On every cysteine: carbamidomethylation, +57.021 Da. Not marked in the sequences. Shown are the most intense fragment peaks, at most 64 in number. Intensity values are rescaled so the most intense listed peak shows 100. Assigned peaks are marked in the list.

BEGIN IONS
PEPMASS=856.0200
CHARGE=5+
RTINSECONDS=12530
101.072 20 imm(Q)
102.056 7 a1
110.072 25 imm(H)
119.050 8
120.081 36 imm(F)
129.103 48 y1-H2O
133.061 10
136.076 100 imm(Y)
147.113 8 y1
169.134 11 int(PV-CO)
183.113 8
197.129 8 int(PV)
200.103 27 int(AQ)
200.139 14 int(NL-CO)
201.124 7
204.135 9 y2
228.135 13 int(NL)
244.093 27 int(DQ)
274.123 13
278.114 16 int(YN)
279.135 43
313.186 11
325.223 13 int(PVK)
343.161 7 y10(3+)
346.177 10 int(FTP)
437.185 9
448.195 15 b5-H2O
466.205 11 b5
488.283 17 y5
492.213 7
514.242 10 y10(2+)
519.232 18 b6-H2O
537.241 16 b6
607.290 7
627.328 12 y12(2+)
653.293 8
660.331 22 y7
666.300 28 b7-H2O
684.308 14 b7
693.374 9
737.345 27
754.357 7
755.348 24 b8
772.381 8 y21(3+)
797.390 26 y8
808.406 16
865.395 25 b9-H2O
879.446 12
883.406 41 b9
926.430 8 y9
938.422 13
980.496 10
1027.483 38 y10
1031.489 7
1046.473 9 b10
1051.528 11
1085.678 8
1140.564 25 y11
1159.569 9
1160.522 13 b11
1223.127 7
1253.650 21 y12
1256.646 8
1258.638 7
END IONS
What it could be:
#1 EGAAHAFAQYNLDQFTPVKIEGYEDQVLITEHGDLGNGK as its M+1 isotope: 85%
PTMs: none
Elemental formula: C190H284N50O63
Monoisotopic mass: 4274.0556 Da
Intensity explained: 74%
Backbone bonds with an ion: 17 of 38
Source protein: F-actin-capping protein subunit alpha-2 (CAPZA2, P47755)
Location: 48-86
Species: Homo sapiens
Order not fixed by the main ion series: E1-H5, L12-V18, K19-V27, G33-D34, L35-N37

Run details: In terms of species, the sample is from Homo sapiens. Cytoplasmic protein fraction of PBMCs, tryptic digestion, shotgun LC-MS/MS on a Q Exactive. Recorded for this sample: material: peripheral blood mononuclear cells; treatment: inflammatory stimulation; extract: cytoplasmic protein fraction; method: Q Exactive, shotgun LC-MS/MS. Cleaved with trypsin. Fragmentation was carried out by HCD.